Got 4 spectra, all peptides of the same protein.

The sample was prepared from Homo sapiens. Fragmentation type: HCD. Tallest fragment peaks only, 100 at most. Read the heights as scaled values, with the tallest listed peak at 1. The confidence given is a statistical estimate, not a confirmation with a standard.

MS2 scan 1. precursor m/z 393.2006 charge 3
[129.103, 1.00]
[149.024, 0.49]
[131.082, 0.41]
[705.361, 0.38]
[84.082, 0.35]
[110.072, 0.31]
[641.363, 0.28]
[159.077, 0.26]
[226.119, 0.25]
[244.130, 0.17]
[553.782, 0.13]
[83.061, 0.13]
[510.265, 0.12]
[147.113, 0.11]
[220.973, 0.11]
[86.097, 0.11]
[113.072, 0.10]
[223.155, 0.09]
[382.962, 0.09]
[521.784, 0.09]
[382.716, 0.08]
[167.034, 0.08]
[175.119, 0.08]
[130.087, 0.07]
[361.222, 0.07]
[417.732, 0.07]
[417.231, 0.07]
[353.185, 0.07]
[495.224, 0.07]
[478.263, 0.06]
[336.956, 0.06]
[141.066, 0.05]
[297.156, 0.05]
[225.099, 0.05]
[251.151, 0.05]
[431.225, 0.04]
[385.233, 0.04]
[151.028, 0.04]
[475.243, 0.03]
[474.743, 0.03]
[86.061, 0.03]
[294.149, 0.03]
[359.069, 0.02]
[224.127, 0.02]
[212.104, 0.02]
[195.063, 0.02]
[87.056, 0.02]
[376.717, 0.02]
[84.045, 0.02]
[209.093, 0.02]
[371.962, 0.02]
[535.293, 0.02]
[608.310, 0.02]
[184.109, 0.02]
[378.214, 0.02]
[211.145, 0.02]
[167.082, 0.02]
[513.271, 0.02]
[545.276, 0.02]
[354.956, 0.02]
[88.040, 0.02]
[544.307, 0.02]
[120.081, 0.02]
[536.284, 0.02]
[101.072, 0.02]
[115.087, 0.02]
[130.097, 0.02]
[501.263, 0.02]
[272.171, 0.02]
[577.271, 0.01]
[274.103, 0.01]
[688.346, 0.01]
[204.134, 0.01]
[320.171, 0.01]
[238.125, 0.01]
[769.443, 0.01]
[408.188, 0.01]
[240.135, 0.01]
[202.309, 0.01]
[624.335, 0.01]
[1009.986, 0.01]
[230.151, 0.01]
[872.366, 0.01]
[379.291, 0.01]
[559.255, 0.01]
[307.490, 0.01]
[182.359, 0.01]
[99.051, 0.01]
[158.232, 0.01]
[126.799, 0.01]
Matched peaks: 84.08 Imm-K-NH3 | 86.10 Imm-L/I | 87.06 Imm-N | 88.04 Imm-D | 129.10 y1-H2O | 130.09 y1-NH3 | 131.08 a2 | 141.07 b2-H2O | 147.11 y1 | 159.08 b2 | 212.10 b3-H2O | 230.15 y2-CH4SO | 274.10 internal SAD | 294.15 y2 | 353.19 y6^2+ | 385.23 y7-CH4SO^2+ | 408.19 y3 | 417.23 y7^2+ | 417.73 y7^2+ isotope | 431.23 y4-CH4SO | 474.74 y8^2+ | 475.24 y8^2+ isotope | 478.26 y9-CH4SO^2+ | 495.22 y4 | 501.26 y9-H2O^2+ | 510.27 y9^2+ | 521.78 y10-CH4SO^2+ | 544.31 y5-CH4SO | 553.78 y10^2+ | 559.26 internal PLSNM[Oxidation] | 608.31 y5 | 641.36 y6-CH4SO | 705.36 y6
Possible identities: {"ASADKPLSNM[Oxidation]K": "high"}

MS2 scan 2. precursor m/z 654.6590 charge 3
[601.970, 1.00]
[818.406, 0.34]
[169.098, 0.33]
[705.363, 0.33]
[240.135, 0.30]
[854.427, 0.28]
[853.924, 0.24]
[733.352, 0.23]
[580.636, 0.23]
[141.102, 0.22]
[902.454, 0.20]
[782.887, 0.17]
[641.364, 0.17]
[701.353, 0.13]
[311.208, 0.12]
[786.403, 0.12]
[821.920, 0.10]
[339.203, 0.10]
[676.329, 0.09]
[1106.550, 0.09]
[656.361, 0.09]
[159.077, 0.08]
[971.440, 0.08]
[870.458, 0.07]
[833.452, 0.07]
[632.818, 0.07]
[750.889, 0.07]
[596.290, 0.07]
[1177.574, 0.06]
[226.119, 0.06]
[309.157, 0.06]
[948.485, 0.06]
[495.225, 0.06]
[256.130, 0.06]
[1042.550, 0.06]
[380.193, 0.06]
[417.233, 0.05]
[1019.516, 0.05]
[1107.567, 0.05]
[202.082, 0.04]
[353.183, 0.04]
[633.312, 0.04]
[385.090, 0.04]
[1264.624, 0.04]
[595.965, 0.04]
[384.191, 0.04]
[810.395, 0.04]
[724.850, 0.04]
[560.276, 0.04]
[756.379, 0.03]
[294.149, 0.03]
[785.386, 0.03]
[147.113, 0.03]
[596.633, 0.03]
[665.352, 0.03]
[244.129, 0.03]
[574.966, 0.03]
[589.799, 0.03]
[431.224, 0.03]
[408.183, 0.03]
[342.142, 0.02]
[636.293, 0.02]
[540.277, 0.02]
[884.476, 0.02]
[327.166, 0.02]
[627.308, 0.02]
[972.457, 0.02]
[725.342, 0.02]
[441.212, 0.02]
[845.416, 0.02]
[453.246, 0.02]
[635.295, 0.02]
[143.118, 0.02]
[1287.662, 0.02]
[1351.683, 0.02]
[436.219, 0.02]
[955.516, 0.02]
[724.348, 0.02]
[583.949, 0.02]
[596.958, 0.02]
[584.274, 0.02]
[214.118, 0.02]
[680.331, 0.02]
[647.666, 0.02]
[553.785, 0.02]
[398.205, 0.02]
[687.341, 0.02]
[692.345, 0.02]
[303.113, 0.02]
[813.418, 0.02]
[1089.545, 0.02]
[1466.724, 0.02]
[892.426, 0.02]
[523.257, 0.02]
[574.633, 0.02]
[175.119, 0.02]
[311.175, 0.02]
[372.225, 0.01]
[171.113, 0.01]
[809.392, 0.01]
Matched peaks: 147.11 y1 | 159.08 b2 | 240.14 internal APA | 256.13 b3 | 294.15 y2 | 309.16 b4-H2O | 311.18 internal APAA | 327.17 b4 | 339.20 internal PAAV | 353.18 y6^2+ | 380.19 b5-H2O | 398.21 b5 | 417.23 y7^2+ | 431.22 y4-CH4SO | 453.25 internal PAAVN | 495.23 y4 | 540.28 internal PAAVNS | 553.79 y10^2+ | 601.97 y18^3+ | 632.82 y12^2+ | 641.36 y6-CH4SO | 676.33 y13^2+ | 680.33 b8-H2O | 687.34 y6-H2O | 701.35 y14-CH4SO^2+ | 705.36 y6 | 724.35 y14-H2O^2+ | 724.85 y14-NH3^2+ | 733.35 y14^2+ | 750.89 y15-CH4SO^2+ | 782.89 y15^2+ | 785.39 b9 | 786.40 y16-CH4SO^2+ | 809.39 y16-H2O^2+ | 818.41 y16^2+ | 821.92 y17-CH4SO^2+ | 833.45 y7 | 845.42 y17-NH3^2+ | 853.92 y17^2+ | 854.43 y17^2+ isotope | 870.46 y18-CH4SO^2+ | 902.45 y18^2+ | 948.49 y8 | 1019.52 y9 | 1042.55 y10-CH4SO | 1106.55 y10 | 1177.57 y11 | 1264.62 y12 | 1287.66 y13-CH4SO
Possible identities: {"SAPAAVNSSASADKPLSNM[Oxidation]K": "high"}

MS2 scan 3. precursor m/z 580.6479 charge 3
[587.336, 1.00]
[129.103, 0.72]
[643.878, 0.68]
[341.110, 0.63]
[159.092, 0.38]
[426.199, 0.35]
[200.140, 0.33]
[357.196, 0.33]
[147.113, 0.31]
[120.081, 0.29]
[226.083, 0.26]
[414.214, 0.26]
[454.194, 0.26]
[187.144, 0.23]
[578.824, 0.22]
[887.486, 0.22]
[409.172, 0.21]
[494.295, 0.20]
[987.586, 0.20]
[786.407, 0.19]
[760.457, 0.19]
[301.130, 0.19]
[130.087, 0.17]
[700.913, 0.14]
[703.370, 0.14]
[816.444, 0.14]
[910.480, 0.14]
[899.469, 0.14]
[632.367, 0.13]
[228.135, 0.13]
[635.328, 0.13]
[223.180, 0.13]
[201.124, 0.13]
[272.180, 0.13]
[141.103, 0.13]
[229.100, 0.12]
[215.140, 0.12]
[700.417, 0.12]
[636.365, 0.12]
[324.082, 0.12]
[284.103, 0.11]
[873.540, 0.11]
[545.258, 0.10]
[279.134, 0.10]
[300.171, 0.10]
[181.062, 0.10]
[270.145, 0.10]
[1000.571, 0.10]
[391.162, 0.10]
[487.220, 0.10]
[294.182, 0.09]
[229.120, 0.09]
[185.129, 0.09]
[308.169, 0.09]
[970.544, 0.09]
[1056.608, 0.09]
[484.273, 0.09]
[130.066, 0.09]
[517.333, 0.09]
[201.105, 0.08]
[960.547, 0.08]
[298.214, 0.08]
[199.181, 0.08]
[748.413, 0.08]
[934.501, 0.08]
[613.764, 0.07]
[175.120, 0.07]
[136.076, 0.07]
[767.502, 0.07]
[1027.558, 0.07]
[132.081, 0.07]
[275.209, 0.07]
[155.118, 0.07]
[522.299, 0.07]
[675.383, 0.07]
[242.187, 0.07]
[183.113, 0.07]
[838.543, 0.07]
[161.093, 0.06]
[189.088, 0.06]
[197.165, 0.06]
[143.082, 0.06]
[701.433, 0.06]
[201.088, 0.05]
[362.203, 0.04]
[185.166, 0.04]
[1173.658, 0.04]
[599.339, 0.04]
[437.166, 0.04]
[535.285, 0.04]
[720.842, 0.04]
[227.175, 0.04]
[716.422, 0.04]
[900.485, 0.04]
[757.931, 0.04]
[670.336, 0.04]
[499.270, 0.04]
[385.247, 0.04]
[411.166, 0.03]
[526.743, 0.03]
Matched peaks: 129.10 y1-H2O | 130.09 y1-NH3 | 147.11 y1 | 159.09 Imm-W | 226.08 b2 | 275.21 y2 | 308.17 y5-NH3^2+ | 324.08 b3-NH3 | 341.11 b3 | 414.21 internal IWN | 426.20 a4 | 437.17 b4-NH3 | 454.19 b4 | 494.30 y8^2+ | 517.33 y4 | 578.82 y9-NH3^2+ | 587.34 y9^2+ | 632.37 y5 | 643.88 y10^2+ | 700.42 y11^2+ | 700.91 y11^2+ isotope | 757.93 y12^2+ | 760.46 y6 | 873.54 y7 | 987.59 y8 | 1173.66 y9
Possible identities: {"[Gln->pyro-Glu]-QNDLIWNIKDELKK": "high"}

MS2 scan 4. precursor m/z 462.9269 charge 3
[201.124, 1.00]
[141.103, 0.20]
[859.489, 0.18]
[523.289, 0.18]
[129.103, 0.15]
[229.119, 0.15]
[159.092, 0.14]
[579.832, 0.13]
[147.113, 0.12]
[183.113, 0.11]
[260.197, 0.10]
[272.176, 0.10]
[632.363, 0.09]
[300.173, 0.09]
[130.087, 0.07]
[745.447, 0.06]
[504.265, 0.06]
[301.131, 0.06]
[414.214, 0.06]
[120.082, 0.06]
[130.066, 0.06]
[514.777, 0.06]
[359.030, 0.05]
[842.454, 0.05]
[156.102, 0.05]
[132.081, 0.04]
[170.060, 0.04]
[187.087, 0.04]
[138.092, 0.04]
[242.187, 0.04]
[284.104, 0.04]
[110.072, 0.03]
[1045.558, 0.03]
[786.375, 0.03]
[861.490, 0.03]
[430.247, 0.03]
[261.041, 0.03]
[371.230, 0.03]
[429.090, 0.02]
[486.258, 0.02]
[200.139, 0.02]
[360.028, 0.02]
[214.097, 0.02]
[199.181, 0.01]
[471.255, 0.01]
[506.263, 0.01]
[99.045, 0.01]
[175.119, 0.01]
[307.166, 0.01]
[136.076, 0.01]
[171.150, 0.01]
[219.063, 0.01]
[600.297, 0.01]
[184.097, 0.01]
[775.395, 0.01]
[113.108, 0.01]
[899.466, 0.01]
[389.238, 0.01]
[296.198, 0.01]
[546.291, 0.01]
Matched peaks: 129.10 y1-H2O | 130.09 y1-NH3 | 147.11 y1 | 159.09 Imm-W | 201.12 a2 | 229.12 b2 | 242.19 y2-H2O | 260.20 y2 | 272.18 internal IW-CO | 300.17 internal IW | 301.13 internal WN | 371.23 y3-H2O | 389.24 y3 | 414.21 internal IWN | 430.25 y7^2+ | 471.26 internal NIKD | 486.26 y4-H2O | 504.27 y4 | 514.78 y8-NH3^2+ | 523.29 y8^2+ | 579.83 y9^2+ | 632.36 y5 | 745.45 y6 | 842.45 y7-NH3 | 859.49 y7 | 1045.56 y8
Possible identities: {"DLIWNIKDELK": "high"}

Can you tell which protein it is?
Poly [ADP-ribose] polymerase 1 (PARP1, P09874).

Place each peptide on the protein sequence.
QNDLIWNIKDELKK (241-254), DLIWNIKDELK (243-253), SAPAAVNSSASADKPLSNMK (375-394), ASADKPLSNMK (384-394).

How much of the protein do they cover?
The covered part amounts to 34 of 1014 residues (3%).